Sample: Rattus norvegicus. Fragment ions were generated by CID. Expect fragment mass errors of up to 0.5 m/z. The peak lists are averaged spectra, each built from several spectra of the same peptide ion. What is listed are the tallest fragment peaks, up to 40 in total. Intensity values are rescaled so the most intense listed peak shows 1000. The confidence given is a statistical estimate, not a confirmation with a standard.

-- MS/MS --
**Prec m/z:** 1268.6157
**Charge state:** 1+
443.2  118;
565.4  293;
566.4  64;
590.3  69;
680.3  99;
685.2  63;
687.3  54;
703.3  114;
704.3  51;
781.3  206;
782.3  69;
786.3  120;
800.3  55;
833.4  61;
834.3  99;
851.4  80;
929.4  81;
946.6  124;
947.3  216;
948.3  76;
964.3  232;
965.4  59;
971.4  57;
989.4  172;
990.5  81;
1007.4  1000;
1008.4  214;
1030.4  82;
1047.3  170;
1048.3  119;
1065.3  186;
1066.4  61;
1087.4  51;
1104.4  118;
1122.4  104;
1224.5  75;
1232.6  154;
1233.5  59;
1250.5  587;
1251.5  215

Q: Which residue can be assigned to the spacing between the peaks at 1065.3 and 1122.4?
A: Spacing 57.1 -> glycine (G), residue mass 57.0.

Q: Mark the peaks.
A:
  680.3 y6
  781.3 y7 +T
  1007.4 y9 +PE
  851.4 b7
  964.3 b8 +L
  1065.3 b9 +T
  1122.4 b10 +G
  989.4 y9-H2O
  1047.3 b9-H2O
  1104.4 b10-H2O
  1250.5 parent-H2O
  782.3 y7 13C
  965.4 b8 13C
  990.5 y9-H2O 13C
  1008.4 y9 13C
  1048.3 b9-H2O 13C
  1066.4 b9 13C

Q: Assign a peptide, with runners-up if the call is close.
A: {"FNPETDFLTGK": "99%"}